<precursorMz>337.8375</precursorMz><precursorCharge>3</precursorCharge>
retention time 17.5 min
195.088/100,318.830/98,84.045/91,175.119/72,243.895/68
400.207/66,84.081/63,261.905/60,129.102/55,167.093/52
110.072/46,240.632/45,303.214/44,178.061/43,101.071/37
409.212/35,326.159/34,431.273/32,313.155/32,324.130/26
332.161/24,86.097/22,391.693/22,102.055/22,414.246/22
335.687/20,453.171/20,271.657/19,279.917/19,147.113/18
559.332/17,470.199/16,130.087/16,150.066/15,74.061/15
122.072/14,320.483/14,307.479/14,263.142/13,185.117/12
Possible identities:
1. GHEEQQKR (prob. 99%)
Chemical formula: C40H66N16O15; Theoretical neutral mass: 1010.4894 Da; Explained intensity: 62%; Bond coverage: 7 of 7; Observed mass: 1010.491 Da; Residues the ladder does not order: none
Marked peaks:
195.088/100 <b2>,318.830/98 <y7 3+>,84.045/91 <immonium E-H2O>,175.119/72 <y1>,243.895/68 <unknown>
400.207/66 <y6-H2O 2+>,84.081/63 <immonium K-NH3>,261.905/60 <unknown>,129.102/55 <unknown>,167.093/52 <a2>
110.072/46 <immonium H>,240.632/45 <unknown>,303.214/44 <y2>,178.061/43 <unknown>,101.071/37 <immonium Q>
409.212/35 <y6 2+>,326.159/34 <unknown>,431.273/32 <y3>,313.155/32 <unknown>,324.130/26 <b3>
332.161/24 <prec-NH3 3+>,86.097/22 <unknown>,391.693/22 <unknown>,102.055/22 <immonium E>,414.246/22 <y3-NH3>
335.687/20 <y5-H2O 2+>,453.171/20 <b4>,271.657/19 <y4-NH3 2+>,279.917/19 <unknown>,147.113/18 <unknown>
559.332/17 <y4>,470.199/16 <unknown>,130.087/16 <unknown>,150.066/15 <unknown>,74.061/15 <unknown>
122.072/14 <unknown>,320.483/14 <unknown>,307.479/14 <unknown>,263.142/13 <unknown>,185.117/12 <unknown>

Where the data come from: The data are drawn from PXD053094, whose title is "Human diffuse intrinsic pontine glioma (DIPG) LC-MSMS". The sample was prepared from Homo sapiens. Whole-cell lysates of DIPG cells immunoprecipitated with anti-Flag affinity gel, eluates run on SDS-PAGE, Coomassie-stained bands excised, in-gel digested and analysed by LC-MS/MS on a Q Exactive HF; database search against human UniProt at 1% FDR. The protease here was trypsin. MS instrument: Q Exactive HF | fragmentation: HCD.